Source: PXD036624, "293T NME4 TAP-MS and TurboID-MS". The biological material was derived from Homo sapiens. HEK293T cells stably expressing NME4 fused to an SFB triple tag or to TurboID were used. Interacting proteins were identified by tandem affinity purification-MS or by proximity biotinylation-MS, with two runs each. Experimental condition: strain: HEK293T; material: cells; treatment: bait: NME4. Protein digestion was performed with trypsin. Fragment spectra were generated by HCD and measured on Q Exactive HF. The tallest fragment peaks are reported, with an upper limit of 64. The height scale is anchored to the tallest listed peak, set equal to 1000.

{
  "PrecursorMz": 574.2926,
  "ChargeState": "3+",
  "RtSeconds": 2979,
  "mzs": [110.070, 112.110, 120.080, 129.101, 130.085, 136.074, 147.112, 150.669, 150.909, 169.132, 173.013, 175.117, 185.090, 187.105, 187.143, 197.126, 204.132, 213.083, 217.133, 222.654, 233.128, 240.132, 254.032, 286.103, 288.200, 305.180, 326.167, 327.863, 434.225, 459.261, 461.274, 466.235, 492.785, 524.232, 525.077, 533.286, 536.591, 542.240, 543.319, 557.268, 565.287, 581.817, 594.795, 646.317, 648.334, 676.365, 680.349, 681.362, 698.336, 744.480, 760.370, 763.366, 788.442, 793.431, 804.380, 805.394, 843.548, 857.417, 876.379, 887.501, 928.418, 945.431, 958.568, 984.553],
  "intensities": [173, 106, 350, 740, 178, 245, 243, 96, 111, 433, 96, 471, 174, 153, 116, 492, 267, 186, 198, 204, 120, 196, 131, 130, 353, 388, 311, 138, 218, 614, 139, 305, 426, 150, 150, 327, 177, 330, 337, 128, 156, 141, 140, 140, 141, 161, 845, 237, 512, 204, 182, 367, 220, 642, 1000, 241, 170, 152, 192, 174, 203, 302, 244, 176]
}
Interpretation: (+26)-LGETDEEKLFVETGK
Match confidence: likely
Also possible: none found
Neutral mass: 1719.856 Da
Fragment assignments:
  680.349 y6
  129.101 y1-18
  793.431 y7
  698.336 y12^2+
  197.126 b2
  169.132 a2
  305.180 y3
  120.080 imm(F)
  542.240 b5
  533.286 y5
  326.167 b3
  204.132 y2
  147.112 y1
  434.225 y4
  928.418 b8
  130.085 y1-17
  187.105 y2-17
  524.232 b5-18
  594.795 b10^2+
  461.274 y8^2+
  112.110 a1